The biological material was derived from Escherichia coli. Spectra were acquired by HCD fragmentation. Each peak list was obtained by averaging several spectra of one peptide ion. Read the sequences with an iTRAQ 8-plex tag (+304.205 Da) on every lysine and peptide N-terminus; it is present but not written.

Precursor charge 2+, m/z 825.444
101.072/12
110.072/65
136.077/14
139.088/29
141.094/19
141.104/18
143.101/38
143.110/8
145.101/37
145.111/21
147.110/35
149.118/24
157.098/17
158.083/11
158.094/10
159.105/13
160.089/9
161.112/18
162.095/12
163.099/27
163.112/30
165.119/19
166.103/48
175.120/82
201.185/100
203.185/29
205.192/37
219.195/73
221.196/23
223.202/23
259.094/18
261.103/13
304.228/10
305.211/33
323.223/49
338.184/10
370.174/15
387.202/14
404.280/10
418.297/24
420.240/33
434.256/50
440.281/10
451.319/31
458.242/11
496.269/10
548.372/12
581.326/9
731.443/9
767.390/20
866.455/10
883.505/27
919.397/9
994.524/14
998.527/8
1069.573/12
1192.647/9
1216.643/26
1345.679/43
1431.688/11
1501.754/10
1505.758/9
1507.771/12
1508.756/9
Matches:
  EFADVQVVAPDR	99%
Elemental formula: C66[13C]7H116N19[15N]O23; Bonds covered: 9 of 11; Protein match: 5'/3'-nucleotidase SurE (surE, P0A840); Protein's organism: Escherichia coli; Residues whose order the peaks leave open: P10-D11
Assigned peaks: y1 = 175.120; y3 = 387.202; y4 = 458.242; y8 = 883.505; y9 = 998.527; y10 = 1069.573; y11 = 1216.643; b1 = 434.256; b2 = 581.326; b4 = 767.390; b5 = 866.455; b6 = 994.524; b8 = 1192.647; y1-NH3 = 158.094; y3-NH3 = 370.174; immonium Q = 101.072; whole tag = 305.211